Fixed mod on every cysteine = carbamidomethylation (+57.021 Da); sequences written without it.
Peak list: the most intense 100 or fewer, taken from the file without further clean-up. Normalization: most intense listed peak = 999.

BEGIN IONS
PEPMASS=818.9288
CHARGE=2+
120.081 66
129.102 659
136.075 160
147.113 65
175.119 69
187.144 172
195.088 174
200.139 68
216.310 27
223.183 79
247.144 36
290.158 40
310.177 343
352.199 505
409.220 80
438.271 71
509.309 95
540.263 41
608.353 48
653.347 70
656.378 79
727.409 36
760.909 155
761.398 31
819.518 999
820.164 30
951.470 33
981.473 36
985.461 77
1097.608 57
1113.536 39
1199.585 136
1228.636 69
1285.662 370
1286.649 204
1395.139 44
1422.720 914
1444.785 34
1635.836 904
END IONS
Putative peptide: TLHGMLQEAFAKYK (prob. 0.99)
Mods: none | Bond coverage: 11 of 13 | Protein match: Putative digeranylgeranylglycerophospholipid reductase (NVIE_012510, A0A060HFV5) | Species: Nitrososphaera viennensis | Neutral mass: 1635.843 Da | Residues whose order the peaks leave open: T1-L2, Q7-E8
Interpreted peaks:
immonium F: 120.081
y1-H2O: 129.102
immonium Y: 136.075
y1: 147.113
a2: 187.144
internal HG: 195.088
internal AK: 200.139
y2: 310.177
b3: 352.199
b4: 409.220
y3: 438.271
y4: 509.309
b5: 540.263
b6: 653.347
y5: 656.378
y6: 727.409
b9: 981.473
y9: 1097.608
b11: 1199.585
y10: 1228.636
y11: 1285.662
y12: 1422.720

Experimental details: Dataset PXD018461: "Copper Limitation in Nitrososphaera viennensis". Origin (species): Nitrososphaera viennensis EN76. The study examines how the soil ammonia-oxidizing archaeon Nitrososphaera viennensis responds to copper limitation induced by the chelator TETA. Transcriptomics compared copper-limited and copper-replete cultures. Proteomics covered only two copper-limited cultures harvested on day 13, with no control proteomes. Sample conditions: strain: EN76; material: cells; treatment: copper limitation (TETA chelator); time: 13 days; extract: TRIzol protein extract. For digestion, trypsin was used. The measurements were made on Q Exactive Plus. The software merged each recognised isotope cluster into one peak at charge 1.